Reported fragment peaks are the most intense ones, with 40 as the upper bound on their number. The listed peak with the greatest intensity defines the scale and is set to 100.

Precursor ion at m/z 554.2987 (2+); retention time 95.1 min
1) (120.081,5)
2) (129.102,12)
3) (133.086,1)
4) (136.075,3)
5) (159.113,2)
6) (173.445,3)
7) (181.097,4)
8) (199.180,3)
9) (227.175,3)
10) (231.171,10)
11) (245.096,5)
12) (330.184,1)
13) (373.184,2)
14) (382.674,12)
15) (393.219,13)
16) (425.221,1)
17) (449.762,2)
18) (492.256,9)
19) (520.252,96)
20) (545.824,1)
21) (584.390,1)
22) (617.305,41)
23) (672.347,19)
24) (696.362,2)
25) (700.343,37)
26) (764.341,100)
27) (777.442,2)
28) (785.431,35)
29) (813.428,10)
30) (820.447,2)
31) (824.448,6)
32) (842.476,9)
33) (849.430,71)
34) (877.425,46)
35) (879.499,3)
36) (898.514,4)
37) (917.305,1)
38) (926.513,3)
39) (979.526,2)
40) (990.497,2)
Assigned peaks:
120.081: immonium F
199.180: internal-IL-CO
227.175: internal-IL
231.171: y2
245.096: internal-PM(ox)
373.184: b3
382.674: b6²⁺
492.256: a4
520.252: b4
617.305: b5
700.343: b6-CH4SO
764.341: b6
813.428: b7-CH4SO
849.430: a7
877.425: b7
926.513: b8-CH4SO
Hits:
1. RESFPM(ox)ILV (prob. 0.99)
PTMs: oxidation on M6; Share of listed intensity explained: 77%; Protein: Ras-related protein M-Ras (MRAS, O14807); Protein positions: 116-124; Residues whose order the peaks leave open: R1-S3, L8-V9

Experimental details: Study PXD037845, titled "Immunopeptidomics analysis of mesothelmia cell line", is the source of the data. Species of origin: Homo sapiens. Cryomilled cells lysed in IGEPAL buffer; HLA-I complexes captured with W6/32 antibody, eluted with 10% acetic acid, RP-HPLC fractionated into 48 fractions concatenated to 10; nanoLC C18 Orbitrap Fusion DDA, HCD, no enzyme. Proteolytic digestion was not part of the sample preparation. The mass spectrometer was Orbitrap Fusion.